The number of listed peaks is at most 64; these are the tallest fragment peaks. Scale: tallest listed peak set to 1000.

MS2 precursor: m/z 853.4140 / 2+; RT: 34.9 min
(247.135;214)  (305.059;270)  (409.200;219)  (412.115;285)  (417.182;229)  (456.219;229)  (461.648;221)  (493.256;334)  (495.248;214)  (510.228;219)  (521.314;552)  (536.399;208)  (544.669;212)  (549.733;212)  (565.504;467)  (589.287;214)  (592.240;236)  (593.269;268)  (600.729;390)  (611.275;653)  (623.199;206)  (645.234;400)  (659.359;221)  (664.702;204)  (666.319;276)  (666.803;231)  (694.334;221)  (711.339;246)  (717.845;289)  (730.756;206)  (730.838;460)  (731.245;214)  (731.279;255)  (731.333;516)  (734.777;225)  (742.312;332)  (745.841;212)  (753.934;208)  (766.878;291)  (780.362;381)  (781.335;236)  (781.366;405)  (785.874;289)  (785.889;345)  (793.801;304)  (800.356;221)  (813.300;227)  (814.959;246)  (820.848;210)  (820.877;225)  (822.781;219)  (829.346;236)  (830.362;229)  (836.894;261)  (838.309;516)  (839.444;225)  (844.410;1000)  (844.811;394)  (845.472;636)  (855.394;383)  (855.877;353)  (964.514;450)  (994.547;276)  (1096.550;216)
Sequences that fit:
* HKDETMSPSTAFQVK (confidence 0.99)
Formula: C73H116N20O25S
Calculated monoisotopic mass: 1704.8141 Da
Precursor error: -0.4 ppm
Cleavages seen: 8 of 14
Source protein: Contactin-1 (CNTN1, Q12860)
Position in protein: 769-783
Precursor neutral mass: 1704.813 Da
Specificity: one end was not made by the enzyme
Residues the ladder does not order: H1-E4, P8-A11
Peak annotations:
- int TMSP, 417.182
- b4, 510.228
- y4, 521.314
- b11++, 593.269
- b5, 611.275
- b12++, 666.803
- b13++, 730.838
- b13++ iso1, 731.333
- b6, 742.312
- b14++, 780.362
- b7, 829.346
- prec-H2O++, 844.410
- y9, 964.514

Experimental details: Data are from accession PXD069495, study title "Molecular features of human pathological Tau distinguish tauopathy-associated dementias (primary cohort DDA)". The sample material stems from Homo sapiens. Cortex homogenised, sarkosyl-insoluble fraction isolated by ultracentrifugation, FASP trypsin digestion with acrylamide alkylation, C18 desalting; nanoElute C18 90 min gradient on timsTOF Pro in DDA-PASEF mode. Experimental condition: material: cerebral cortex; clinical group: chronic traumatic encephalopathy; extract: sarkosyl-insoluble fraction. Enzyme: trypsin. MS/MS acquired on timsTOF Pro.